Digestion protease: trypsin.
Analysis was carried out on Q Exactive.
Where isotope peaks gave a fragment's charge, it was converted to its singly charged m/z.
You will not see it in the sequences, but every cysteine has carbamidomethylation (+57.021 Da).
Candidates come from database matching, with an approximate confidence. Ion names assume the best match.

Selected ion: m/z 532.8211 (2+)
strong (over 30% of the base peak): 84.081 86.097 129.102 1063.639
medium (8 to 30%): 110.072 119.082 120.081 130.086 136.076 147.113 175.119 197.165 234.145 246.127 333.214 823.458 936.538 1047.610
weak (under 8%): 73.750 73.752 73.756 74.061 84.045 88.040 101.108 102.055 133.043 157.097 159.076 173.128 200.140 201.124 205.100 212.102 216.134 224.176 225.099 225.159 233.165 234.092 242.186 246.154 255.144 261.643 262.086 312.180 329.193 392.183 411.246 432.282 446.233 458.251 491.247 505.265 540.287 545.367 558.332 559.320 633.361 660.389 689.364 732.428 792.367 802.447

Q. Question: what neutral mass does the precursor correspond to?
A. Neutral mass = 2 × (m/z − 1.00728) = 1063.628 Da.

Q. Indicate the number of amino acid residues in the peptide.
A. The peptide has 9 residues.

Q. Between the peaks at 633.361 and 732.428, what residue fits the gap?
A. It works out to 99.067, which fits valine (V) (residue mass 99.068).

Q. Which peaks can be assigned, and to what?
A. {"147.113": "y1", "234.145": "y2", "333.214": "y3", "432.282": "y4", "545.367": "y5", "660.389": "y6", "823.458": "y7", "936.538": "y8", "242.186": "b2", "633.361": "b5", "732.428": "b6", "129.102": "y1-H2O", "130.086": "y1-NH3", "216.134": "y2-H2O", "224.176": "b2-H2O", "225.159": "b2-NH3", "101.108": "a1", "392.183": "internal LYD", "491.247": "internal YDIV", "505.265": "internal LYDI", "84.081": "imm K-NH3", "86.097": "imm L/I", "88.040": "imm D", "136.076": "imm Y"}

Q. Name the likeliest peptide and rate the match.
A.
1. KLYDIVVSK (confidence 0.99)